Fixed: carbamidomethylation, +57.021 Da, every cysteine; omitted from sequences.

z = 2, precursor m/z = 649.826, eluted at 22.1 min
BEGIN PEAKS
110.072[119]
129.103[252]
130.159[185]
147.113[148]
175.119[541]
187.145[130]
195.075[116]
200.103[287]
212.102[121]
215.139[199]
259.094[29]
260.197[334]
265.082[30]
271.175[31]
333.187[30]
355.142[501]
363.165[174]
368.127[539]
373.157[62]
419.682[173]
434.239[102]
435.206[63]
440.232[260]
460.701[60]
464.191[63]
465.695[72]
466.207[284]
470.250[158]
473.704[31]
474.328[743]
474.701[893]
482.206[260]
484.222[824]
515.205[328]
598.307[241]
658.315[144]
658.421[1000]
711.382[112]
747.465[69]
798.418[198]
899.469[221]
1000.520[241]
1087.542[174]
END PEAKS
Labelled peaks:
175.119 y(1)
1000.520 y(9)
598.307 y(5)
899.469 y(8)
798.418 y(7)
1087.542 y(10)
470.250 y(4)
212.102 b(2)
110.072 imm H
195.075 b(2)-17
711.382 y(6)
333.187 y(3)
Likeliest peptide: NPSTTSIQHASR
Confidence in the match: almost certain, 99%
Intensity explained: 22%; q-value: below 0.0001

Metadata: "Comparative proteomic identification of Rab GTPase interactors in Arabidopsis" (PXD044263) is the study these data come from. The sample is from Arabidopsis thaliana. The study sought candidate interactors of post-Golgi Rab GTPases in Arabidopsis roots. GFP-tagged RAB-A5c, RAB-A2a and RAB-G3f were pulled down with anti-GFP beads from crosslinked microsomes, with untagged wild-type Col-0 plants as control, about three replicates per line. Interactor lists were ranked by comparing the proteomes. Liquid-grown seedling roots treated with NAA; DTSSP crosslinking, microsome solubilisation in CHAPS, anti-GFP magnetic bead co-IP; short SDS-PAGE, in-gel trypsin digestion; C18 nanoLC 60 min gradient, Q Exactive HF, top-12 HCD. The sample: strain: Col-0; material: roots; treatment: naphthyl acetic acid; dose: 5 µM; time: 3 days after treatment (17 days growth); medium: 0.3x Murashige and Skoog, 1% sucrose, liquid; extract: anti-GFP co-immunoprecipitation of crosslinked microsomes. Enzymatic digestion was performed using trypsin.